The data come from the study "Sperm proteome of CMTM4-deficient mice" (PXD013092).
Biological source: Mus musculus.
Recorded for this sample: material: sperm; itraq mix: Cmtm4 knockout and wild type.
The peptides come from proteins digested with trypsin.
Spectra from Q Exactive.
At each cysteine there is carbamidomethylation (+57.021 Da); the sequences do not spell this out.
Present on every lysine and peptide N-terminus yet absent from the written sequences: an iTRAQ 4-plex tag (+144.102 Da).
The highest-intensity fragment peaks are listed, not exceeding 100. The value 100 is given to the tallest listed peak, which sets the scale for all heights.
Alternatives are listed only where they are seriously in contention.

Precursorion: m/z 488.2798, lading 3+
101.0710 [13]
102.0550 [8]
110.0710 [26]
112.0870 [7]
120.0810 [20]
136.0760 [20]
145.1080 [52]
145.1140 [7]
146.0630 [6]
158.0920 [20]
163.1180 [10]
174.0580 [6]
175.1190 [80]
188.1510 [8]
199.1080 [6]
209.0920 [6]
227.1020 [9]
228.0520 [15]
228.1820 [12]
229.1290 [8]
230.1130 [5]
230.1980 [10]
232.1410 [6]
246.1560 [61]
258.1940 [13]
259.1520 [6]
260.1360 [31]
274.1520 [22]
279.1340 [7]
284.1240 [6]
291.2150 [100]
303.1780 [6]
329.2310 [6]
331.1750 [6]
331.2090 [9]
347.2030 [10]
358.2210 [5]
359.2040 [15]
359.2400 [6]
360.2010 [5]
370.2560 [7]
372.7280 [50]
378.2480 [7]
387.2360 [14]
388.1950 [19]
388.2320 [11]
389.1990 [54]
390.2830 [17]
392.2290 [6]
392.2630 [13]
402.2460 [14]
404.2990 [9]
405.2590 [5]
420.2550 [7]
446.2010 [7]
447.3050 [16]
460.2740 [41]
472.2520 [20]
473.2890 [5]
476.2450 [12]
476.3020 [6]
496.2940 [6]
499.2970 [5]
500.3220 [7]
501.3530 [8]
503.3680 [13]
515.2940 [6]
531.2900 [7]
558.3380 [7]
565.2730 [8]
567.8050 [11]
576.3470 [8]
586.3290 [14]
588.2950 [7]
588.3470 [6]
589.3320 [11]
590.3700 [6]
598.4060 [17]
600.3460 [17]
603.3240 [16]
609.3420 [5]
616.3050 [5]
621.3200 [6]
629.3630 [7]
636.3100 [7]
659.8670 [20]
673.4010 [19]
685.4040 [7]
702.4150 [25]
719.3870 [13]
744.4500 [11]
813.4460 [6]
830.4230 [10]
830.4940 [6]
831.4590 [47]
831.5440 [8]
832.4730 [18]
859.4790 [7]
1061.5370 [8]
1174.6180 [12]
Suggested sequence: LAFQDKPEAR
Conf.: 0.99
Modifications: only the fixed ones
Chemical formula: C60[13C]6H107N17[15N]2O18
Monoisotopic mass: 1461.8183 Da
Error: -0.5 ppm
Intensity explained: 31%
Protein: Serine (or cysteine) peptidase inhibitor, clade A (alpha-1 antiproteinase, antitrypsin), member 16 (Serpina16, D3Z660)
Residues: 81-90
Neutral mass: 1461.818 Da
Specificity: one end was not made by the enzyme
Identified fragments: 101.0710 immonium Q | 102.0550 immonium E | 112.0870 immonium R-NH3 | 120.0810 immonium F | 145.1080 tag ion | 158.0920 y1-NH3 | 175.1190 y1 | 229.1290 y2-NH3 | 230.1980 a1 | 246.1560 y2 | 258.1940 b1 | 329.2310 b2 | 372.7280 y5++ | 472.2520 y4 | 476.3020 b3 | 496.2940 b6++ | 499.2970 KPE internal | 567.8050 y8++ | 603.3240 y9++ | 609.3420 b8++ | 719.3870 b5 | 744.4500 y5 | 859.4790 y6